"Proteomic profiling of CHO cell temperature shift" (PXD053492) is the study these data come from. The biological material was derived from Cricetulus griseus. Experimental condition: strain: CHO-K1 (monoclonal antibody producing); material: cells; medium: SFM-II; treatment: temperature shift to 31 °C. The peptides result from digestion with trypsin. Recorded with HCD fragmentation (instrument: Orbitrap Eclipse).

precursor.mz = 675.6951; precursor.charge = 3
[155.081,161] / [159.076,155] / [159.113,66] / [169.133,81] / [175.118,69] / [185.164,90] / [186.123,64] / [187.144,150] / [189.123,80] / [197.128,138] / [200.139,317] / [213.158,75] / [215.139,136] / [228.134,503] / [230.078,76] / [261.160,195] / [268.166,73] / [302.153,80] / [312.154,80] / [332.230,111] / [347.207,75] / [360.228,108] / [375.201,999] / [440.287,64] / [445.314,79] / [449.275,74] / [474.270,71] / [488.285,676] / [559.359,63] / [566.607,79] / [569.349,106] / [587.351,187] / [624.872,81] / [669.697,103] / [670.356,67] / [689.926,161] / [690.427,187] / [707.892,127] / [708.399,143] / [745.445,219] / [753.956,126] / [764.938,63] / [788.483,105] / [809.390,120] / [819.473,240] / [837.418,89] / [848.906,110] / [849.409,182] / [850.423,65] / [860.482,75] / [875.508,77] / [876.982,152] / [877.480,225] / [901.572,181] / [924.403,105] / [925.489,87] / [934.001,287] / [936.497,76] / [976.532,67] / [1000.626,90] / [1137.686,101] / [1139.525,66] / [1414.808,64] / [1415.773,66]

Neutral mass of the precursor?
2024.063 Da, found by subtracting 1.00728 from the m/z and multiplying the difference by 3.

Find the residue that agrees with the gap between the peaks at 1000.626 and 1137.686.
gap=137.060; residue=histidine (H); residue mass=137.059

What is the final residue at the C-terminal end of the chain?
Lysine (K).

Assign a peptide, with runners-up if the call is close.
GTNDMQLQHVIETLIGKK
Confidence: 99%

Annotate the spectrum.
159.076 = b2 | 332.230 = y3 | 445.314 = y4 | 569.349 = y10++ | 624.872 = y11-NH3++ | 669.697 = prec-H2O+++ | 689.926 = y12++ | 690.427 = y12++ 13C | 745.445 = y13-NH3++ | 753.956 = y13++ | 788.483 = y7 | 819.473 = y14++ | 876.982 = y15++ | 877.480 = y15++ 13C | 901.572 = y8 | 925.489 = y16-NH3++ | 934.001 = y16++ | 1000.626 = y9 | 1137.686 = y10

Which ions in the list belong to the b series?
b2.

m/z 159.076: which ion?
That peak, m/z 159.076, is b2: the first 2 residues (GT), charge 1+.